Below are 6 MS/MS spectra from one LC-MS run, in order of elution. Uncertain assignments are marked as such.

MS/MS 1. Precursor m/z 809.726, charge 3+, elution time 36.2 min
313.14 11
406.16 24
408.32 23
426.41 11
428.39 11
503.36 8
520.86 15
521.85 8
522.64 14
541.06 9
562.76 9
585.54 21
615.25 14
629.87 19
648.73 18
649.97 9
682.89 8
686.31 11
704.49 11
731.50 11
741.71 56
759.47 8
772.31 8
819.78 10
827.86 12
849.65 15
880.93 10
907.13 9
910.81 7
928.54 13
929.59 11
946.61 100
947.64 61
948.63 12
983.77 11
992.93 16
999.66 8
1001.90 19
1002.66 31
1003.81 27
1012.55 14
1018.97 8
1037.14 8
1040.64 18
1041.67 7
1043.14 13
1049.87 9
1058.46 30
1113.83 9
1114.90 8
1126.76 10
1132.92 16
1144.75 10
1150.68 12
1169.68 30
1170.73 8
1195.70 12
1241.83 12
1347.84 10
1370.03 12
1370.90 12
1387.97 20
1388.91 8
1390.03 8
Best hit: AIKISYNPDEPSKPSNIESATK + a calcium ion in place of two protons (+37.947 Da) (site open) 0.40
Ions assigned:
ion	m/z
b4	426.41
b9 2+	520.86
b10 2+	585.54
y12 2+	629.87
b13 2+	741.71
y15 2+	819.78
y8	849.65
y9-H2O	928.54
y9	946.61
y9 M+1	947.64
y18 2+	1001.90
b18-H2O 2+	1002.66
b9	1040.64
b9 M+1	1041.67
y19 2+	1058.46
b10	1169.68
b10 M+1	1170.73
y13	1387.97
y13 M+1	1388.91

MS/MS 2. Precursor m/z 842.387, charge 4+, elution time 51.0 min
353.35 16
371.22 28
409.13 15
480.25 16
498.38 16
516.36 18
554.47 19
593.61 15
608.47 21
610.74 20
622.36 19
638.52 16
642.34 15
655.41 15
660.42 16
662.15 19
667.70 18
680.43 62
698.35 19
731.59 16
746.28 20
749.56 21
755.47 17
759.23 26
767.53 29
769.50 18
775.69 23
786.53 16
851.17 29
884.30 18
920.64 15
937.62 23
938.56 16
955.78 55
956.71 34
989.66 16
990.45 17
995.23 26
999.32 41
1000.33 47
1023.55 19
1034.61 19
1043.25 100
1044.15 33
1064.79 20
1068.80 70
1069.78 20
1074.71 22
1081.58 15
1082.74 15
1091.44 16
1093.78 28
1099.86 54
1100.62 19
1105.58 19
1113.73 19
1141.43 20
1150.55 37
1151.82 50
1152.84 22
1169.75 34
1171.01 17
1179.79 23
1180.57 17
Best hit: KSTYSLSSTLTLSSSEYQSHN(+0.98)AYAC(+57.02)EVSHK 0.70 or KSTYSLSSTLTLSSSEYQ(+0.98)SHNAYAC(+57.02)EVSHK 0.10
Localization is not certain.
Ions assigned, taking the likeliest candidate:
ion	m/z
y3-H2O	353.35
y3	371.22
b4	480.25
b6	680.43
b7-H2O	749.56
b7	767.53
b9-H2O	937.62
b9-H2O M+1	938.56
b9 or y16 2+	955.78
y17 2+	999.32
y18 2+	1043.25
y9	1064.79
b10	1068.80
b10 M+1	1069.78
y19 2+	1099.86
b11-H2O or b21 2+	1151.82
b11	1169.75
y10	1179.79

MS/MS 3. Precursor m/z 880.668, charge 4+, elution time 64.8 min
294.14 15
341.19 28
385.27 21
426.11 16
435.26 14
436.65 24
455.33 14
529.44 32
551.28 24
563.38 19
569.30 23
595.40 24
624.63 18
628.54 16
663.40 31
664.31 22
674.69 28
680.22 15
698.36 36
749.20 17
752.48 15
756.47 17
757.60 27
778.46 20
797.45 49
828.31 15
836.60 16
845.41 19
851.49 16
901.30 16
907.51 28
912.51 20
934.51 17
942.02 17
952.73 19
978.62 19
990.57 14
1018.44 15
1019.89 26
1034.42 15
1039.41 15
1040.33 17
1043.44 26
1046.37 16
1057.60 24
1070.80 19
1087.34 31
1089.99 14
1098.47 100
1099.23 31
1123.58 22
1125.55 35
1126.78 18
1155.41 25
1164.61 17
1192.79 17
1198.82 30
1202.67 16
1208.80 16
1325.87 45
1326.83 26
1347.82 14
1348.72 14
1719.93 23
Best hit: no confident match

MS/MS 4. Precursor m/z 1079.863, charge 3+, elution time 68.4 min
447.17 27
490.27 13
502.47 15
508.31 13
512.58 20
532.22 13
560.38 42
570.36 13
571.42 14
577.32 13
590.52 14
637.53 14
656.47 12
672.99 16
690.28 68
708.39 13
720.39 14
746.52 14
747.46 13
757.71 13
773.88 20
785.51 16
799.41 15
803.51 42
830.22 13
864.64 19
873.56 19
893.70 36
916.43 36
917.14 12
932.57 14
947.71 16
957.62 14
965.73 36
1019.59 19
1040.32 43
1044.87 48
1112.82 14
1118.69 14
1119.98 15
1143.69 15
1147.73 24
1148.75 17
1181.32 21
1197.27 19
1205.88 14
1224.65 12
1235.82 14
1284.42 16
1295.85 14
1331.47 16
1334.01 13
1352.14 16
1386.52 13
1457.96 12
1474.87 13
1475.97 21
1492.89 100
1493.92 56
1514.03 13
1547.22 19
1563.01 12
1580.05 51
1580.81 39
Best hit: KNWIQYK(+57.02)EGFGHLSPTGNTEFWLGNEK 0.15 or KNWIQYKEGFGH(+57.02)LSPTGNTEFWLGNEK 0.10 or K(+57.02)NWIQYKEGFGHLSPTGNTEFWLGNEK 0.05
Localization is not certain.
Ions assigned, taking the likeliest candidate:
ion	m/z
y5	560.38
y6	746.52
b13 2+	830.22
b14-H2O 2+	864.64
b14 2+	873.56
y7	893.70
b8	1147.73
b8 M+1	1148.75
y13	1492.89
y13 M+1	1493.92
y14	1580.05

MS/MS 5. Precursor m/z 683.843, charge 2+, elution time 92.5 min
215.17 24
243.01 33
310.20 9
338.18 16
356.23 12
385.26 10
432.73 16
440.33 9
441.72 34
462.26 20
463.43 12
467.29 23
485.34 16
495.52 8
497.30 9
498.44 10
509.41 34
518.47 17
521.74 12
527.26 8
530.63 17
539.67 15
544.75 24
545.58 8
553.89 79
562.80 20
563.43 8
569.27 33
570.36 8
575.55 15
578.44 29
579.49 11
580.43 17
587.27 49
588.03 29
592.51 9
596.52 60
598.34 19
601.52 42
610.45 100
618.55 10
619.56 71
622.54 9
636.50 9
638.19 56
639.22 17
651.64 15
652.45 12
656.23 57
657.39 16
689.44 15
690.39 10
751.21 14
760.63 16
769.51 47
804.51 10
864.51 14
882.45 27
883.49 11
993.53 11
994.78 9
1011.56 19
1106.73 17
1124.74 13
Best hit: ELIEIISGAAALE and a calcium ion in place of two protons (+37.947 Da), position not fixed by the fragments 0.90
Protein: ATP synthase F1 subunit gamma (ATP5F1C, A0AC11AZD8)
Organism: Ovis aries
Ions assigned:
ion	m/z
a2	215.17
b2	243.01
b3-H2O	338.18
b3	356.23
b4-H2O	467.29
b4	485.34
y6	569.27
b5-H2O	580.43
b5	598.34
y7	656.23
y7 M+1	657.39
y8	769.51
y9	882.45
y9 M+1	883.49
y10	1011.56

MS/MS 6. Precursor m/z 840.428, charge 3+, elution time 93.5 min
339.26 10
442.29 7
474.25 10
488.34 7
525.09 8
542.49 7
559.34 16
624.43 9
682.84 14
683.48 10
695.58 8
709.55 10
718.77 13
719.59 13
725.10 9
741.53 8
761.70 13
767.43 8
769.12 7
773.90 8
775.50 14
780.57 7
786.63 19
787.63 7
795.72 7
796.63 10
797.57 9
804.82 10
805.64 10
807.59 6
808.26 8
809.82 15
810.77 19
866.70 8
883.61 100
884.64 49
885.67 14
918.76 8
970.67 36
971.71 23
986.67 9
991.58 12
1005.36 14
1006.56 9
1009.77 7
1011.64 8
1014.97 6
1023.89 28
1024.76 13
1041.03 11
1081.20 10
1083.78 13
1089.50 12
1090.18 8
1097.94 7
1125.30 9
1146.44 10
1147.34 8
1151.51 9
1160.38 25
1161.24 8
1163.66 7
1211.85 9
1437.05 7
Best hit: VTASDPLEALGSEGALSPGGLASLLR, carrying a calcium ion in place of two protons (+37.947 Da) at an undetermined site 0.90
Ions assigned:
ion	m/z
y9 2+	442.29
b5	474.25
y4	488.34
y5	559.34
b14 2+	683.48
b15 2+	718.77
b16 2+	775.50
y8	786.63
y8 M+1	787.63
y9	883.61
y9 M+1	884.64
y19 2+	918.76
y10	970.67
y10 M+1	971.71
y21 2+	1023.89
y22 2+	1081.20
y11	1083.78
y24 2+	1160.38
y13	1211.85

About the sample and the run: Source species: Ovis aries. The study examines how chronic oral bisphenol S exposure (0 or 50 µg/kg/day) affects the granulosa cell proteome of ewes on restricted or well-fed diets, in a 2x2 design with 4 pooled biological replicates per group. Sample details: strain: Ile-de-France; material: granulosa cells from preovulatory follicles; fraction: gel band 3. Enzyme: trypsin. These spectra were measured on LTQ Orbitrap Velos. Fragments were measured at unit resolution, so match them within 0.5 m/z.